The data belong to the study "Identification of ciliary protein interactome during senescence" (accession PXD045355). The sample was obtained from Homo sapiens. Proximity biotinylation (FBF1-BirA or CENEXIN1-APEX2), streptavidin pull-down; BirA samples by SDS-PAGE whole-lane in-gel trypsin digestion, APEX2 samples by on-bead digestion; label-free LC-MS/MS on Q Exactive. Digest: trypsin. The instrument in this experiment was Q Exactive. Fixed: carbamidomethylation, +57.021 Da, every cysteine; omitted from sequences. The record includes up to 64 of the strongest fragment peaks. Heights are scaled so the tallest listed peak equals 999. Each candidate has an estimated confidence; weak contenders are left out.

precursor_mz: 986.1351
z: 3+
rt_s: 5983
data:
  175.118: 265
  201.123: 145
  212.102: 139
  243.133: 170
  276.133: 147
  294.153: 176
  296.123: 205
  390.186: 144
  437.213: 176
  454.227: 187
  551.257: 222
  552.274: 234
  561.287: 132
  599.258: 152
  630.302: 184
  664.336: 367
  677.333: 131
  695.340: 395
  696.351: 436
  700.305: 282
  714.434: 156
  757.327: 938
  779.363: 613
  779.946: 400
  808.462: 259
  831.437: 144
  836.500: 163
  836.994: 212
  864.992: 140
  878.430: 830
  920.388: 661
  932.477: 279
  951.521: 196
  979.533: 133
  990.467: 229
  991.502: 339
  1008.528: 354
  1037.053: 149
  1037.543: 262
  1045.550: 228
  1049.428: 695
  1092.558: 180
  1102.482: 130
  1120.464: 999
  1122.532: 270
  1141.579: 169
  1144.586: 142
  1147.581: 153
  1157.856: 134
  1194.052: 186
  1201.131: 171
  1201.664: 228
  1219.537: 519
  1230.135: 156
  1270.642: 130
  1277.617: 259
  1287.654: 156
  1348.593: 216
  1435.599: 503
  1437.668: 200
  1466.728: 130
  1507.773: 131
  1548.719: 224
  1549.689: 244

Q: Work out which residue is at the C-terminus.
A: Arginine (R)

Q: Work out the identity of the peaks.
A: 1120.464 y9 | 757.327 y6 | 1049.428 y8 | 920.388 y7 | 1219.537 y10 | 1435.599 y12 | 695.340 b8 | 700.305 y5 | 1122.532 y20-18(2+) | 175.118 y1 | 1277.617 b14-18 | 552.274 b12-18(2+) | 990.467 b11-18 | 1548.719 y13 | 1348.593 y11 | 294.153 b3 | 599.258 y4 | 201.123 internal-SI | 561.287 b12(2+) | 677.333 b8-18

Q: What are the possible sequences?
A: GVHVSGASPESISSLLSEVAEYGTCYTR
ID confidence: 99%

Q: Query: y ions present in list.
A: y1, y4, y5, y6, y7, y8, y9, y10, y11, y12 and y13.

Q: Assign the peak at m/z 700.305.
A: The m/z 700.305 peak is y5, meaning the last 5 residues (TCYTR), charge 1+.

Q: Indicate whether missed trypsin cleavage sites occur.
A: No missed cleavages.